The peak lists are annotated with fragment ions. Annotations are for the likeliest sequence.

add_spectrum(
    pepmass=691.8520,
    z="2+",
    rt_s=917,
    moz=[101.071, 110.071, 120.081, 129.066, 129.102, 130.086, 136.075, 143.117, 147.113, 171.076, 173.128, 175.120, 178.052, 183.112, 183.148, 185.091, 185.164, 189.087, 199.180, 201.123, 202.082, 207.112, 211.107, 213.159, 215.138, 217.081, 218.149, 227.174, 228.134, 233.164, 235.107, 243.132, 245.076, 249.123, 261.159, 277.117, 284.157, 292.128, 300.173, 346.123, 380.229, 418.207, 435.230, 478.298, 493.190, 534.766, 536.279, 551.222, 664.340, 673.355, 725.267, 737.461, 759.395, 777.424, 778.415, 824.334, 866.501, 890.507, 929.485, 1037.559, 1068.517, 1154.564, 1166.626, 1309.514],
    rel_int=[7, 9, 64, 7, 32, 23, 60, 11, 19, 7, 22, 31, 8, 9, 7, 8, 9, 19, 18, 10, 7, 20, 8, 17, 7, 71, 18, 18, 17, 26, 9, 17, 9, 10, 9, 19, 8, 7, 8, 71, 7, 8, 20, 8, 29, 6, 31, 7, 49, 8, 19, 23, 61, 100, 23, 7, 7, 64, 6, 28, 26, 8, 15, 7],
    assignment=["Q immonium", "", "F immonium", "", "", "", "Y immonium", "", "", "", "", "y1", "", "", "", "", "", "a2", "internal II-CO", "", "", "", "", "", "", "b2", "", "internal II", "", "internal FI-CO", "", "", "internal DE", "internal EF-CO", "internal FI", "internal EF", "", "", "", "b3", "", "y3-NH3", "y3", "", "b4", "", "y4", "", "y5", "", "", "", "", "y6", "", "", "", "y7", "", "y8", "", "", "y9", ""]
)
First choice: TDEFIIQTPYR
Posterior probability: 99%
Molecular formula: C63H95N15O20
Backbone bonds with an ion: 8 of 10
From protein: Acyl-coenzyme A oxidase (DDB_G0286669, Q54LF1)
Residues: 180-190
Residues whose order the peaks leave open: T1-D2, P9-Y10

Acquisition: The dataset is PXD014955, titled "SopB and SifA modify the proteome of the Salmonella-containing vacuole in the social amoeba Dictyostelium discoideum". Species listed for the study: Dictyostelium discoideum and Salmonella enterica subsp. enterica serovar Typhimurium str. 14028S. The sample: fraction: gel slice 4. Proteins were subjected to digestion with trypsin. Tandem mass spectra were obtained on Q Exactive by means of HCD fragmentation.